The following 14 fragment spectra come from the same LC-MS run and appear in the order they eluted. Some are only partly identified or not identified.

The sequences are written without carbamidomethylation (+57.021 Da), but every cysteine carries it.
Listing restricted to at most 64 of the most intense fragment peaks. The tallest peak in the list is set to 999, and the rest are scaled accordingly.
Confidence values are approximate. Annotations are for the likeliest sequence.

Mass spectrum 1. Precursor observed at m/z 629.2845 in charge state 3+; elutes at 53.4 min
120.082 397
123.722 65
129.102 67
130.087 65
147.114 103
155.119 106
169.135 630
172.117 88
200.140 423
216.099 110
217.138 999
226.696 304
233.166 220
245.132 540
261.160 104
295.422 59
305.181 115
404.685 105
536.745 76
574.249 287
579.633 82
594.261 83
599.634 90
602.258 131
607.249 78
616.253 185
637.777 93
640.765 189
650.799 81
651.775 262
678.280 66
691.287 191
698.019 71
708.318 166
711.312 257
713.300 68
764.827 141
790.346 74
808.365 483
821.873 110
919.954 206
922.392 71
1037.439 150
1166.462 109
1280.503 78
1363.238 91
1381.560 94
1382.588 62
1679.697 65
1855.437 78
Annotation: {"y1 +K": 147.114, "y3 +SA": 305.181, "y6 +GN[-17.0265]D": 574.249, "y7 +H": 711.312, "y8 +P": 808.365, "y8^2+": 404.685, "y9 +N": 922.392, "y10 +D": 1037.439, "y11 +E": 1166.462, "y12 +N": 1280.503, "y12^2+": 640.765, "y13 +T": 1381.560, "y13^2+": 691.287, "y14^2+ +F": 764.827, "b2 +IM": 245.132, "y1-H2O": 129.102, "y1-NH3": 130.087, "y2-H2O": 200.140, "y8-H2O": 790.346, "a2": 217.138, "int(TN)": 216.099, "int(LF-CO)": 233.166, "int(LF)": 261.160, "imm(F)": 120.082}
Match: IMLFTNEDNPHGN[-17.0265]DSAK
Estimated probability: 0.70

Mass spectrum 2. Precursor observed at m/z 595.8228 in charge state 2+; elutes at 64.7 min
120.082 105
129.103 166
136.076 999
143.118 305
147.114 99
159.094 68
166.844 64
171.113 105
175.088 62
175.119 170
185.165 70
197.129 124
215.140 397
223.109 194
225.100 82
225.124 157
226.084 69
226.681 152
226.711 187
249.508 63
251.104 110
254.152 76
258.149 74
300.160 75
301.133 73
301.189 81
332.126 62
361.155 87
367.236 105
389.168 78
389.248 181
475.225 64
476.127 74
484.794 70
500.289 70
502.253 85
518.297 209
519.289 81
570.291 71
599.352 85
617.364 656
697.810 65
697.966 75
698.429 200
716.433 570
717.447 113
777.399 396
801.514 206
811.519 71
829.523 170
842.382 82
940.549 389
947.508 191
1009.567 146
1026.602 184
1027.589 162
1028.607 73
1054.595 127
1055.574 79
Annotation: {"y1 +R": 175.119, "y3 +TI": 389.248, "y4 +E": 518.297, "y5 +V": 617.364, "y6 +V": 716.433, "y7 +L": 829.523, "y8 +Q[-17.0265]": 940.549, "y9 +S": 1027.589, "b2 +YS": 251.104, "b4 +Q[-17.0265]L": 475.225, "y4-H2O": 500.289, "y5-H2O": 599.352, "y6-H2O": 698.429, "y7-H2O": 811.519, "y9-H2O": 1009.567, "a2": 223.109, "int(Q[-17.0265]L-CO)": 197.129, "int(TI)": 215.140, "int(Q[-17.0265]L)": 225.124, "imm(Y)": 136.076}
Match: YSQ[-17.0265]LVVETIR
Estimated probability: 0.90

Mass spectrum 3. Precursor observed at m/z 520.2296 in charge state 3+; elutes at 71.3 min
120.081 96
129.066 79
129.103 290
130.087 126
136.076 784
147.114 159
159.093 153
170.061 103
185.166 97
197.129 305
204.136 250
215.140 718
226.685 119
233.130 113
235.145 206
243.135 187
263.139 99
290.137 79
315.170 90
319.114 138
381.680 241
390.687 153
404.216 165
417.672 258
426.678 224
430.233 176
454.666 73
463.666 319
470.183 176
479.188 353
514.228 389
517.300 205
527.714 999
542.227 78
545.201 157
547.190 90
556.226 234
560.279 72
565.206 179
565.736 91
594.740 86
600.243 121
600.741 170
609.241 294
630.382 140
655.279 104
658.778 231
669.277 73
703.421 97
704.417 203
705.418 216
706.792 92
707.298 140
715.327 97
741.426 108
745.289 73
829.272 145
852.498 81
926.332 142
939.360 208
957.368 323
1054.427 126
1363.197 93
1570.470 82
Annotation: {"y1 +K": 147.114, "y2 +G": 204.136, "y4 +PE": 430.233, "y8": 957.368, "y8^2+": 479.188, "y9 +P": 1054.427, "y9^2+": 527.714, "y10^2+ +Y": 609.241, "y11^2+ +V": 658.778, "y12^2+ +L": 715.327, "b2 +EL": 243.135, "y1-H2O": 129.103, "y1-NH3": 130.087, "y3-H2O": 315.170, "y8-H2O": 939.360, "y8-H2O^2+": 470.183, "y10-H2O^2+": 600.243, "a2": 215.140, "precursor-H2O^3+": 514.228, "int(VY-CO)": 235.145, "int(VY)": 263.139, "imm(Y)": 136.076, "y10-H2O^2+ 13C": 600.741}
Match: ELVYPPDYNPEGK with a calcium ion in place of two protons (+37.947 Da); the site is not settled
Estimated probability: 0.90

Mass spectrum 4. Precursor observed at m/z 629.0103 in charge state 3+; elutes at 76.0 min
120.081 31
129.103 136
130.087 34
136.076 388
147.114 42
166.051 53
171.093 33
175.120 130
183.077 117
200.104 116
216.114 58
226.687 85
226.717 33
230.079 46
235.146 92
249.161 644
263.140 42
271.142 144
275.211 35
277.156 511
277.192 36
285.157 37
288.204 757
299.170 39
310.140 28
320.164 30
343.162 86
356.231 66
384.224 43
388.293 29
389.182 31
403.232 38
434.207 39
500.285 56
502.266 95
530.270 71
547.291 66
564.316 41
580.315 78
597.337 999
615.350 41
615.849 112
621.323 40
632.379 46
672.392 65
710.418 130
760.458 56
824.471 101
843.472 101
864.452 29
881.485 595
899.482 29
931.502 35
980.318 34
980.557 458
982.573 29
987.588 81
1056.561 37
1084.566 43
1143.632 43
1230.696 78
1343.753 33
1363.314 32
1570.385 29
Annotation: none
Match: unknown

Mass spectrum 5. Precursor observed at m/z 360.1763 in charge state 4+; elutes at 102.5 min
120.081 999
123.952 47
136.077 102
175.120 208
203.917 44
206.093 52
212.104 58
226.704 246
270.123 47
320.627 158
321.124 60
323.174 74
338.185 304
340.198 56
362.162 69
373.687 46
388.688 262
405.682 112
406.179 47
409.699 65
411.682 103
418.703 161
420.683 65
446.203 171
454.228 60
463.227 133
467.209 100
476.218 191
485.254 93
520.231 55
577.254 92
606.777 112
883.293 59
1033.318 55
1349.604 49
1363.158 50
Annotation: {"y1 +R": 175.120, "y2 +Y": 338.185, "y3 +F": 485.254, "y7^2+": 476.218, "y10^2+ +GGF": 606.777, "b4": 340.198, "b6^2+ +FD[+37.9469]": 320.627, "b8^2+ +IS": 420.683, "y7-H2O^2+": 467.209, "b4-NH3": 323.174, "b8-H2O^2+": 411.682, "int(PGG)": 212.104, "imm(F)": 120.081, "imm(Y)": 136.077}
Match: KPGGFDISLFYR with a calcium ion in place of two protons (+37.947 Da) (unlocalised)
Estimated probability: 0.90

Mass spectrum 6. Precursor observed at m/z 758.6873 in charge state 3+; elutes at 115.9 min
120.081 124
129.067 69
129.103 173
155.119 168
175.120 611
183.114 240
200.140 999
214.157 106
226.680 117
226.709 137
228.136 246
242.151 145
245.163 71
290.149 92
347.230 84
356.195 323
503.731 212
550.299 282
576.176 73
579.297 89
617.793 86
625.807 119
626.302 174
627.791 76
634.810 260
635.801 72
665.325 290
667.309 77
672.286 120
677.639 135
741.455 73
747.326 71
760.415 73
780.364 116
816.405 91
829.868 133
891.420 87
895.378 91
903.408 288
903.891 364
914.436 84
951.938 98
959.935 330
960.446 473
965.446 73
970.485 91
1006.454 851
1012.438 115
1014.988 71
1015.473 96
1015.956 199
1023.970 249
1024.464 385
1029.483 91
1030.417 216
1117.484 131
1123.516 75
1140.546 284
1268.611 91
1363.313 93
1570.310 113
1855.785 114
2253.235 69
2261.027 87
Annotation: {"y1 +R": 175.120, "y2 +D": 290.149, "y4 +LF": 550.299, "y5 +D": 665.325, "y6 +D": 780.364, "y8 +PE": 1006.454, "y8^2+": 503.731, "y13^2+": 829.868, "y14^2+ +F": 903.408, "y15^2+ +L": 959.935, "y16^2+ +Q": 1023.970, "b2 +NL": 228.136, "b3 +Q": 356.195, "b8": 1012.438, "b9 +K": 1140.546, "b10 +Q": 1268.611, "b10^2+": 634.810, "y9-NH3": 1117.484, "y16-NH3^2+": 1015.473, "b9-NH3": 1123.516, "b10-H2O^2+": 625.807, "b10-NH3^2+": 626.302, "a2": 200.140, "int(LQ-CO)": 214.157, "int(LQ)": 242.151, "imm(F)": 120.081, "y16^2+ 13C": 1024.464}
Match: NLQLFMENKQPEDDLFDR, carrying a sodium ion in place of a proton (+21.982 Da) at an undetermined site
Estimated probability: 0.90

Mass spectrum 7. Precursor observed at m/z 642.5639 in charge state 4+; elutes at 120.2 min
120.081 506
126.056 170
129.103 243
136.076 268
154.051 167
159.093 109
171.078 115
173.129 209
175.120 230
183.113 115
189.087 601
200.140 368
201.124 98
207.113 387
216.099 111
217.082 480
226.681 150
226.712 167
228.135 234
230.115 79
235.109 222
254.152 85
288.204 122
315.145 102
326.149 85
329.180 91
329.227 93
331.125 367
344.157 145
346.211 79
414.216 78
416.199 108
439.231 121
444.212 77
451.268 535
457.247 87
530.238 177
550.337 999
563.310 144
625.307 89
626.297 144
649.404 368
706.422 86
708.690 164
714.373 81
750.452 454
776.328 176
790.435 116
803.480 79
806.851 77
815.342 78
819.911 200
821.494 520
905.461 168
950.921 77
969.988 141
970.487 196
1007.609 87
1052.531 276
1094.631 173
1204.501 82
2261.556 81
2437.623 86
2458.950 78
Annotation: {"y1 +R": 175.120, "y2 +L": 288.204, "y3 +Y": 451.268, "y4 +V": 550.337, "y5 +V": 649.404, "y6 +T": 750.452, "y7 +A": 821.494, "y10 +SSV": 1094.631, "y14^2+": 819.911, "y17^2+ +GDK": 969.988, "y19^3+ +GQ": 708.690, "b2 +SE": 217.082, "b3 +N": 331.125, "b4 +L": 444.212, "y7-H2O": 803.480, "b15-H2O^2+": 815.342, "b18-H2O^2+": 950.921, "a2": 189.087, "int(TV-CO)": 173.129, "int(TV-H2O)": 183.113, "int(NL-CO)": 200.140, "int(TV)": 201.124, "int(FS-CO)": 207.113, "int(NL)": 228.135, "int(FS)": 235.109, "imm(F)": 120.081, "imm(Y)": 136.076, "y17^2+ 13C": 970.487}
Match: SENLGQGDKPDYFSSVATVVYLR and a sodium ion in place of a proton (+21.982 Da), position not fixed by the fragments
Estimated probability: 0.90

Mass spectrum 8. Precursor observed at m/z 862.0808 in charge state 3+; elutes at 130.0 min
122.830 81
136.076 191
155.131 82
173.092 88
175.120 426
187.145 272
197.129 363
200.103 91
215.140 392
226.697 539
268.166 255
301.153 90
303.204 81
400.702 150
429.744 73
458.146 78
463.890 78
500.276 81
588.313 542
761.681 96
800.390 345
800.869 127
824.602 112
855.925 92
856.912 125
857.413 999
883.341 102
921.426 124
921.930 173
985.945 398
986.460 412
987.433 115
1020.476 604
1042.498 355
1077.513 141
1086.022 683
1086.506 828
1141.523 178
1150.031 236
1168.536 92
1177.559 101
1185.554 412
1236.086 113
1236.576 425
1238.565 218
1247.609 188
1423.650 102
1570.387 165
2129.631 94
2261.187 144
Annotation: {"y1 +R": 175.120, "y5": 588.313, "y7 +PD": 800.390, "y7^2+": 400.702, "y8 +G": 857.413, "y9 +Y": 1020.476, "y11 +NL": 1247.609, "y16^2+": 921.426, "y17^2+ +E": 985.945, "y18^2+ +I": 1042.498, "y19^2+ +S": 1086.022, "y20^2+ +Q": 1150.031, "y21^2+ +A": 1185.554, "y22^2+ +T": 1236.086, "b2 +IT": 215.140, "b11": 1238.565, "y19-NH3^2+": 1077.513, "y20-NH3^2+": 1141.523, "b2-H2O": 197.129, "b3-H2O": 268.166, "a2": 187.145, "int(TA)": 173.092, "int(AQ)": 200.103, "int(TAQ)": 301.153, "imm(Y)": 136.076, "y16^2+ 13C": 921.930}
Match: ITAQSIEELCAVNLYGPDAQVDR and a sodium ion in place of a proton (+21.982 Da), position not fixed by the fragments
Estimated probability: 0.90

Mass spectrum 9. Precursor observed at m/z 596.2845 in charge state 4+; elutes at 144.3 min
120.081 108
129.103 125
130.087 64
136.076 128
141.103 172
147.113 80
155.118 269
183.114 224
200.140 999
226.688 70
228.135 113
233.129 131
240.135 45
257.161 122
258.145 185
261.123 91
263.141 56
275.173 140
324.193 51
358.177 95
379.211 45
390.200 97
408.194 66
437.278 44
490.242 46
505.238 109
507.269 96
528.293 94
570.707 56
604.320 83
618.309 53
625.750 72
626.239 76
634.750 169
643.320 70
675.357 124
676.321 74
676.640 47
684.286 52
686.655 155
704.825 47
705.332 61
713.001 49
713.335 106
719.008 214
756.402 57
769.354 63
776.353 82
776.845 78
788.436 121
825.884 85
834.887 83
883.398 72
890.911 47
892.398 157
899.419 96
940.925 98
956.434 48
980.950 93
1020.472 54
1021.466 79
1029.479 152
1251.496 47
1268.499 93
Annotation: {"y1 +K": 147.113, "y2 +Q": 275.173, "y3 +D": 390.200, "y5 +LD": 618.309, "y10": 1268.499, "y10^2+": 634.750, "y11^2+ +V": 684.286, "y13^2+ +AL": 776.353, "y14^2+ +V": 825.884, "y15^2+ +F": 899.419, "y16^2+ +Y": 980.950, "y17^2+ +P": 1029.479, "b2 +NI": 228.135, "y1-H2O": 129.103, "y1-NH3": 130.087, "y2-H2O": 257.161, "y2-NH3": 258.145, "y10-H2O^2+": 625.750, "y10-NH3^2+": 626.239, "y15-NH3^2+": 890.911, "y17-H2O^2+": 1020.472, "a2": 200.140, "int(PY-CO)": 233.129, "int(PY)": 261.123, "int(PPY)": 358.177, "int(PYF)": 408.194, "imm(F)": 120.081, "imm(Y)": 136.076}
Match: NIPPYFVALVPQEEELDDQK with a calcium ion in place of two protons (+37.947 Da) (unlocalised)
Estimated probability: 0.90

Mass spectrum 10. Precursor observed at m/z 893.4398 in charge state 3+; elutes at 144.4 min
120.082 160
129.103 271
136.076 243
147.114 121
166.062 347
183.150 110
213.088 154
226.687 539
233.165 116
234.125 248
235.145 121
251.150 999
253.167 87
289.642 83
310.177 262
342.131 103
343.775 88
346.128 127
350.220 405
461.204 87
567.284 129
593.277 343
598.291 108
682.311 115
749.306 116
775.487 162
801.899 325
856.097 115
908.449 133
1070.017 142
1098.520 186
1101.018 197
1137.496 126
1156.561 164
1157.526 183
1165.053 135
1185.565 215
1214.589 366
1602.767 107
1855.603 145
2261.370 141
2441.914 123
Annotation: {"y1 +K": 147.114, "y2 +Y": 310.177, "y4 +QE": 567.284, "y5 +D": 682.311, "y19^2+": 1101.018, "y20^2+ +Q": 1165.053, "y21^2+ +V": 1214.589, "b2 +IH": 251.150, "b3 +V": 350.220, "b10": 1098.520, "b11^2+ +P": 598.291, "y1-H2O": 129.103, "int(PD)": 213.088, "imm(F)": 120.082, "imm(Y)": 136.076}
Match: IHVQGTDLPDPIATFQQLDQEYK plus a sodium ion in place of a proton (+21.982 Da), site not determined
Estimated probability: 0.40

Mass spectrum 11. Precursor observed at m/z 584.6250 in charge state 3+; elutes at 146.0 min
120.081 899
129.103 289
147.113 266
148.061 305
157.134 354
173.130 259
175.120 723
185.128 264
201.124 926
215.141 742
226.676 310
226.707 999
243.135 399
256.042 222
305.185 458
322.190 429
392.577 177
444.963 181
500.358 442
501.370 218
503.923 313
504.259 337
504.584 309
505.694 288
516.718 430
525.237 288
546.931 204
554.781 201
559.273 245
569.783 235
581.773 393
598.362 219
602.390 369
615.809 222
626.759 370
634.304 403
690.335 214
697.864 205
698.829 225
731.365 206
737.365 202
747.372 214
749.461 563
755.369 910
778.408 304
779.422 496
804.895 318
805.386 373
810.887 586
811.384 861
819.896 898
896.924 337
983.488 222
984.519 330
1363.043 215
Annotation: {"y1 +R": 175.120, "y4 +LVL": 500.358, "y9^2+": 504.259, "y10^2+ +M": 569.783, "y11^2+ +E": 634.304, "y12^2+ +E": 698.829, "y13^2+ +L": 755.369, "y14^2+ +E": 819.896, "y14^3+": 546.931, "b2 +IE": 243.135, "y14-H2O^2+": 810.887, "y14-NH3^2+": 811.384, "a2": 215.141}
Match: IELEEMGPSLDLVLR and a calcium ion in place of two protons (+37.947 Da), position not fixed by the fragments
Estimated probability: 0.90

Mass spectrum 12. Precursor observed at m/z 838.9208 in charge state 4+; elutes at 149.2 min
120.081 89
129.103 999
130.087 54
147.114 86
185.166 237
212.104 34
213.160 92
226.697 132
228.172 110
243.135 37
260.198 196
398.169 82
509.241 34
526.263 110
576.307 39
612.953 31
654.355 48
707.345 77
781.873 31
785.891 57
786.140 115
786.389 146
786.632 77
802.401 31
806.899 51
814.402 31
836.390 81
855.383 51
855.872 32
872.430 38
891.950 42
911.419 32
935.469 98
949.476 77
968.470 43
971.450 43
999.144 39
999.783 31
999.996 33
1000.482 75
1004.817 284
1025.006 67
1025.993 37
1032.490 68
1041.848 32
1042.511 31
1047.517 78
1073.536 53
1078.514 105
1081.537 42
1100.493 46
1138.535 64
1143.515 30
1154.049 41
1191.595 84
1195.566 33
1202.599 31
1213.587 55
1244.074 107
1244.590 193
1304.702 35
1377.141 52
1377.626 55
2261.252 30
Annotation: none
Match: not identified

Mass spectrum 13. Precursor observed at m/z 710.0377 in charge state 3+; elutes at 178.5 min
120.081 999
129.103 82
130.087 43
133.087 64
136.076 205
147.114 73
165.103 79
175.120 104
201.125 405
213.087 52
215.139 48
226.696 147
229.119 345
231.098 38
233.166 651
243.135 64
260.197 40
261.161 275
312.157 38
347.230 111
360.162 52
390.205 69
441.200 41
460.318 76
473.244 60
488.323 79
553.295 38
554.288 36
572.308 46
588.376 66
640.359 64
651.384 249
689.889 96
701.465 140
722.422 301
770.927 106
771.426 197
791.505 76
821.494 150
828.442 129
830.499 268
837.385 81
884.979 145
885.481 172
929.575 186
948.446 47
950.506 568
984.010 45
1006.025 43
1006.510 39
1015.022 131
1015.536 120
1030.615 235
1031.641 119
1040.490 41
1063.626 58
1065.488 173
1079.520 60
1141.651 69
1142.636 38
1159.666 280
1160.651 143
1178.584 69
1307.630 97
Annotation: {"y1 +R": 175.120, "y4 +SLL": 488.323, "y5 +Y": 651.384, "y6 +A": 722.422, "y7 +V": 821.494, "y9 +IE": 1063.626, "y13^2+": 770.927, "y14^2+ +D": 828.442, "y15^2+ +L": 884.979, "y16^2+ +M": 950.506, "y17^2+ +E": 1015.022, "b2 +VE": 229.119, "b3 +M": 360.162, "b4 +L": 473.244, "b9": 1065.488, "b10 +I": 1178.584, "b11 +E": 1307.630, "y17-H2O^2+": 1006.025, "y17-NH3^2+": 1006.510, "a2": 201.125, "imm(Y)": 136.076, "y13^2+ 13C": 771.426, "y15^2+ 13C": 885.481}
Match: VEMLDNLLDIEVAYSLLR and a sodium ion in place of a proton (+21.982 Da), position not fixed by the fragments
Estimated probability: 0.90

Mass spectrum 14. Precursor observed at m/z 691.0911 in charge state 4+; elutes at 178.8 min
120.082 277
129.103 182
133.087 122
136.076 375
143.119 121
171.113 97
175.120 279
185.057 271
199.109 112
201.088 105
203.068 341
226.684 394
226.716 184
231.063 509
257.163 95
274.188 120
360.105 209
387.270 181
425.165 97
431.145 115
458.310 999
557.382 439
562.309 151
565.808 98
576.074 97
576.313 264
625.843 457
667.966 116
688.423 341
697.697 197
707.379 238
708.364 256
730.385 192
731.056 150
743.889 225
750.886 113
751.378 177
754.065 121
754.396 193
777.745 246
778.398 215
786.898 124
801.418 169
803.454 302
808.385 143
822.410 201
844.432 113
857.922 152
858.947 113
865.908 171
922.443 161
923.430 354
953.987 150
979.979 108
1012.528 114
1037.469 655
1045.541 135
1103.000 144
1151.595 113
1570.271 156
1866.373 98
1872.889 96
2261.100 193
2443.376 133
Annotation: {"y1 +R": 175.120, "y2 +V": 274.188, "y3 +I": 387.270, "y4 +A": 458.310, "y5 +V": 557.382, "y6 +M": 688.423, "y7 +D": 803.454, "y19^2+": 1045.541, "y20^3+ +V": 730.385, "y21^3+ +A": 754.065, "y22^3+ +A": 777.745, "y23^3+ +A": 801.418, "y24^3+ +E": 844.432, "b2 +DD": 231.063, "b3 +E": 360.105, "b4 +A": 431.145, "b17^2+": 865.908, "b18^2+ +D": 923.430, "b19^2+ +L": 979.979, "b20^2+ +D": 1037.469, "b21^2+ +M": 1103.000, "y2-NH3": 257.163, "y15-NH3^2+": 857.922, "a2": 203.068, "int(AV-CO)": 143.119, "int(AV)": 171.113, "int(EA)": 201.088, "y21^3+ 13C": 754.396}
Match: DDEAAAVALSSLIHALDDLDMVAIVR with a calcium ion in place of two protons (+37.947 Da); the site is not settled
Estimated probability: 0.90

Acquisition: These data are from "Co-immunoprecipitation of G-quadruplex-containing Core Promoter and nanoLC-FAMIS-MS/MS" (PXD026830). Sample: Homo sapiens. Recorded for this sample: strain: HEK293T; material: nuclear extract; extract: pull-down with biotinylated G4-containing core promoter DNA; treatment: vehicle (DMSO). Enzymatic digestion was performed using trypsin. Instrument used: Orbitrap Exploris 480. Fragmentation used: HCD.